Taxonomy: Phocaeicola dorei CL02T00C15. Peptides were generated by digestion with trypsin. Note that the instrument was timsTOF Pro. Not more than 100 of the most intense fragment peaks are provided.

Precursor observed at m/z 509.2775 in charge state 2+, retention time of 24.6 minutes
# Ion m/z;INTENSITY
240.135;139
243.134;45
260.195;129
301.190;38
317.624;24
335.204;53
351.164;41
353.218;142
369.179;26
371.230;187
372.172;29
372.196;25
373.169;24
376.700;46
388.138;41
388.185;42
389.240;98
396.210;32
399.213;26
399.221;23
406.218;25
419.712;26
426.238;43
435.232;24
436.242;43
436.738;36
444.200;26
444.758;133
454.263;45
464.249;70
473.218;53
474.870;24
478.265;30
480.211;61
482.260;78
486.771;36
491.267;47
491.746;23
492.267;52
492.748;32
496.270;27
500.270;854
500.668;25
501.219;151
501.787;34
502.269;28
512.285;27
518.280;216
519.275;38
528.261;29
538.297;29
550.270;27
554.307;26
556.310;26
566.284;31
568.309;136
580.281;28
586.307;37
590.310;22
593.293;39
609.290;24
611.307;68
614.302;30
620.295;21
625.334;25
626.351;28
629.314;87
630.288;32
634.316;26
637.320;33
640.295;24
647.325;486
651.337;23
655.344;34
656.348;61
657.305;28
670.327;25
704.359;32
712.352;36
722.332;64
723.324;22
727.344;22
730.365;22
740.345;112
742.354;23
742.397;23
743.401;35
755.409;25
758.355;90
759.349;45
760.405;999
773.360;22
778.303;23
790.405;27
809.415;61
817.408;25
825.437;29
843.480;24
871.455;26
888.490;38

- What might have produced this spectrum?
  EKLEEELK (99%)

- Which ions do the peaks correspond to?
  y6 760.405
b4 500.270
y5 647.325
y4 518.280
b3 371.230
internal LEEE 501.219
b3-H2O 353.218
b2-H2O 240.135
y7++ 444.758
y2 260.195
b6-H2O 740.345
y3 389.240
b6 758.355
b5 629.314
b4-H2O 482.260
b5-H2O 611.307
internal LE 243.134
y7-NH3++ 436.242
internal EEE 388.138
y7 888.490
y5-NH3 630.288
b7 871.455
y6-NH3++ 372.196
y6-H2O 742.397
a6 730.365

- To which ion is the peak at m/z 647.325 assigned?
  The peak at m/z 647.325 belongs to y5, i.e. the last 5 residues (EEELK), charge 1+.

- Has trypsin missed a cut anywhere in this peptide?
  1, located after K2.